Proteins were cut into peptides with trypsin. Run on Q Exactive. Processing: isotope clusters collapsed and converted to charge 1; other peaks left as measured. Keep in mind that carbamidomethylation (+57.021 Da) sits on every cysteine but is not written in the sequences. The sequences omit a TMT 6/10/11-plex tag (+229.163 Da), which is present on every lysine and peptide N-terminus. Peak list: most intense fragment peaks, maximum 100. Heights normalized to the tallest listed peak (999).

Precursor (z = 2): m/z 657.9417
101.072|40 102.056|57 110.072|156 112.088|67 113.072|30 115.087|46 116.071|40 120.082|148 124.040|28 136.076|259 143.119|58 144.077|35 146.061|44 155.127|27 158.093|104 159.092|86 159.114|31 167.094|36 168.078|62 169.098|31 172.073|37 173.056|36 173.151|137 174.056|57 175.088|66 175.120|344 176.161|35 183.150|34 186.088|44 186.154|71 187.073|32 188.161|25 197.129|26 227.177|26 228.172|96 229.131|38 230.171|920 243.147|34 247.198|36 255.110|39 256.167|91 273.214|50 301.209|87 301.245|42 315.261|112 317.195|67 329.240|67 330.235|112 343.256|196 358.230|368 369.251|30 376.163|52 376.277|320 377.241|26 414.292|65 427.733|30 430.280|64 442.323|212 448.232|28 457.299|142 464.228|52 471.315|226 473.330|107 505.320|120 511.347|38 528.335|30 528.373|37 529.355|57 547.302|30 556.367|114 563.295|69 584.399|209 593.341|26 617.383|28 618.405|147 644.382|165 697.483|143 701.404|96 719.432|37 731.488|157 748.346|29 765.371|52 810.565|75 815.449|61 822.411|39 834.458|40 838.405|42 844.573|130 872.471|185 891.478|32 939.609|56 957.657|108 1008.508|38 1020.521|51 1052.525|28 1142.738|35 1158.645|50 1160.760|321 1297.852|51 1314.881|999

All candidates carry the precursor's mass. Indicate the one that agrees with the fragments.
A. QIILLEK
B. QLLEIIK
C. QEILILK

The answer is A. Looking at matched b and y ions, we get 12 for A, 8 for B and 4 for C.

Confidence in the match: 99%
Annotated peaks:
ion	m/z
Imm-Q	101.072
Imm-E	102.056
cleaved tag	230.171
a1	330.235
b1	358.230
y1	376.277
b2	471.315
y2	505.320
b3	584.399
y3	618.405
b4	697.483
y4	731.488
b5	810.565
y5	844.573
b6	939.609
y6	957.657
precursor	1314.881